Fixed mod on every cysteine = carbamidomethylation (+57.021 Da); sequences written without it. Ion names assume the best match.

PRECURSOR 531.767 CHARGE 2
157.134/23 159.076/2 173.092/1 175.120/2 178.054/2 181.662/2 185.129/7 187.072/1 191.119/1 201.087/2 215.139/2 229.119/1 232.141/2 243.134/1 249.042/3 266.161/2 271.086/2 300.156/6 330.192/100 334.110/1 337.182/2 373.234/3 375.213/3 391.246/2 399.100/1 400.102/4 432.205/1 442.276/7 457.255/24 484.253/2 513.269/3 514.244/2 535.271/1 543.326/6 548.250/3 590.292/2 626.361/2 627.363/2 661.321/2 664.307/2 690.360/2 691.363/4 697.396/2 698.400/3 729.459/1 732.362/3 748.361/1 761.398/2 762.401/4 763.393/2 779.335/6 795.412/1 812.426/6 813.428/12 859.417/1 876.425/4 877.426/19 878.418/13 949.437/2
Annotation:
* 175.120 = y1
* 535.271 = y4
* 664.307 = y5
* 779.335 = y6
* 878.418 = y7
* 949.437 = y8
* 185.129 = b2
* 157.134 = a2
Suggested sequence: LAVDEVCTR (prob. 99%)
Calculated monoisotopic mass: 1061.5175 Da
Intensity explained: 17%
Backbone bonds with an ion: 6 of 8
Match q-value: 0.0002
Observed mass: 1061.519 Da
Stretches of unproven order: V6-T8
Probable co-eluting peptide: AIDAM(ox)TPIGR (2+), giving y2 232.141, b3 300.156, y4 442.276, y5 543.326, y6 690.360, y7 761.398, y8 876.425

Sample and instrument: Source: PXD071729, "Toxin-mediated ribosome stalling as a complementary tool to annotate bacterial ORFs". Species of origin: Mycobacterium tuberculosis H37Rv. Cleavage enzyme: trypsin. Instrument of acquisition: Orbitrap Eclipse.